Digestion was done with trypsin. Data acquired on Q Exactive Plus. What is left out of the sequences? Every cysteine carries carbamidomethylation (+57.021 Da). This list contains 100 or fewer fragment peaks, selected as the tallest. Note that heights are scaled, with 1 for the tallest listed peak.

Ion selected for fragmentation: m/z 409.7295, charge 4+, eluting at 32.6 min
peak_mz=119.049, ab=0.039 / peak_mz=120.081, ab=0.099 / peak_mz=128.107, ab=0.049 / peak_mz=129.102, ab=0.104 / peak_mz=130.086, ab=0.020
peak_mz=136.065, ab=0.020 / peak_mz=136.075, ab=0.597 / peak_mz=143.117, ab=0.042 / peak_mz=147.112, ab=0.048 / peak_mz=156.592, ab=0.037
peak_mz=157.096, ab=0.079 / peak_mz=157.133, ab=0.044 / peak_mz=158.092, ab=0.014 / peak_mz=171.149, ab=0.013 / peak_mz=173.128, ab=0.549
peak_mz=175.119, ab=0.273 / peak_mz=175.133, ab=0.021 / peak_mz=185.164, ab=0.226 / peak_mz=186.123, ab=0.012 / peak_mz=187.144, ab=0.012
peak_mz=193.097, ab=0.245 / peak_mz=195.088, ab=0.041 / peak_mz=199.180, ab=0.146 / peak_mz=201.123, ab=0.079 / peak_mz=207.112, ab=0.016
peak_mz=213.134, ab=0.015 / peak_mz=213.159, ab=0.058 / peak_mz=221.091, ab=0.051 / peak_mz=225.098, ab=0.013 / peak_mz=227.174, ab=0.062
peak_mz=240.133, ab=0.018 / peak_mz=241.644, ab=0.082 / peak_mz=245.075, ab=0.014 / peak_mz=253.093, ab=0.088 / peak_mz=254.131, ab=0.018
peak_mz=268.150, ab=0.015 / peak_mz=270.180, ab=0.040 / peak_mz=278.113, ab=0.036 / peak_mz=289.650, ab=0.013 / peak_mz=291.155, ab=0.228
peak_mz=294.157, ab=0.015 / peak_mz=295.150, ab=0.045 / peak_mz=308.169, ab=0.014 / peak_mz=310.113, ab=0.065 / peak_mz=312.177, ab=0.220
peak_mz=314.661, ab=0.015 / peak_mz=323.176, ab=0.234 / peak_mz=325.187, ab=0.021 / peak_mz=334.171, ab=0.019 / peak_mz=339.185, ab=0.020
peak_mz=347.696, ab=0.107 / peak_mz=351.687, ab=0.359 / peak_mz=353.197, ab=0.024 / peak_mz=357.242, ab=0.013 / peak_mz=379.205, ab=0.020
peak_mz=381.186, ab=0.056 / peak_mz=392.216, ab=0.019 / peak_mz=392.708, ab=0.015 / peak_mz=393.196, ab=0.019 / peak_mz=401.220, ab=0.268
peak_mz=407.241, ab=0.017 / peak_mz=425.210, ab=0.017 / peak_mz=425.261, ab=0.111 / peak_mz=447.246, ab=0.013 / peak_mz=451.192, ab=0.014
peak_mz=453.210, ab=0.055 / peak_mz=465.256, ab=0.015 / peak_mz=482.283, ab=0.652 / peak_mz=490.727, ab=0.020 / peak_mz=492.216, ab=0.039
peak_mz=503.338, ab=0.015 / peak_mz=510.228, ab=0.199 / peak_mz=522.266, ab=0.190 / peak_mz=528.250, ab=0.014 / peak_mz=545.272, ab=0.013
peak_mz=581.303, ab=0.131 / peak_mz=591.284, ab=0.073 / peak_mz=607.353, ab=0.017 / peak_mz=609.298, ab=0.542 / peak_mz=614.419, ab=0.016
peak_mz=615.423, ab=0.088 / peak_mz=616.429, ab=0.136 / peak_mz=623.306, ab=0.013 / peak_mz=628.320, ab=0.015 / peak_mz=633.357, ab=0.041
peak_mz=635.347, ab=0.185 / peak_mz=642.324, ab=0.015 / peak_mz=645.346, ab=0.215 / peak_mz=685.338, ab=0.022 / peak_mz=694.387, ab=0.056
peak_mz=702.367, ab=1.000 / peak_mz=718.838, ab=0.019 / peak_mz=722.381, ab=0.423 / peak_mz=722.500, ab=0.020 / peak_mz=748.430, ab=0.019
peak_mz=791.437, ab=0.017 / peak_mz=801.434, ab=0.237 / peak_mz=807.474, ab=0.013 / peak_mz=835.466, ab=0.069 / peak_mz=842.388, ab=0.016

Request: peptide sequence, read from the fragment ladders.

Converting the precursor at m/z 409.7295 (4+) to neutral mass gives 1634.889 Da.

Here is the y series, read from the C-terminus and starting from water plus a proton (19.018):
y1 175.119: +156.101 = R
y2 312.177: +137.058 = H
y3 425.261: +113.084 = L/I
y4 482.283: +57.022 = G
y5 645.346: +163.063 = Y
y6 702.367: +57.021 = G
y7 801.434: +99.067 = V
Step from the last y ion to MH+: 834.46 = an unresolved gap

b ions in order from the N-terminus, measured from a proton (1.007):
b2 201.123: +200.116 = possibly L/I + S, or T + V (order not shown)
b4 453.210: +252.087 = possibly D + H (order not shown)
b5 510.228: +57.018 = G
b6 609.298: +99.070 = V
b7 722.381: +113.083 = L/I
b8 835.466: +113.085 = L/I

Together the steps give {200.116}{252.087}GVLLVGYGLHR, with each open stretch written as its mass. I and L are not distinguished.

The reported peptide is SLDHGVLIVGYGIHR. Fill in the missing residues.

SL weighs 200.116, for the gap of 200.116.
DH weighs 252.086, for the gap of 252.087.
The peptide's calculated mass is 1634.889 Da.

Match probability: 99%
Assignments:
ion	m/z
GV-CO internal	129.102
immonium Y	136.075
y2++	156.592
GV internal	157.096
y1-NH3	158.092
a2	173.128
y1	175.119
VL-CO internal	185.164
GY-CO internal	193.097
HG internal	195.088
LI-CO internal	199.180
b2	201.123
y3++	213.134
VL internal	213.159
GY internal	221.091
DH-CO internal	225.098
LI internal	227.174
y4++	241.644
DH internal	253.093
GVL internal	270.180
GYG internal	278.113
HGV internal	294.157
y2-NH3	295.150
GIH internal	308.169
DHG internal	310.113
y2	312.177
y5-NH3++	314.661
y5++	323.176
y6++	351.687
y7-NH3++	392.708
y7++	401.220
HGVL internal	407.241
a4	425.210
y3	425.261
b4	453.210
y4-NH3	465.256
y4	482.283
b5-H2O	492.216
b5	510.228
a6	581.303
b6-H2O	591.284
b6	609.298
y5-NH3	628.320
y5	645.346
y6-NH3	685.338
a7	694.387
y6	702.367
b7	722.381
y7	801.434
a8	807.474
b8	835.466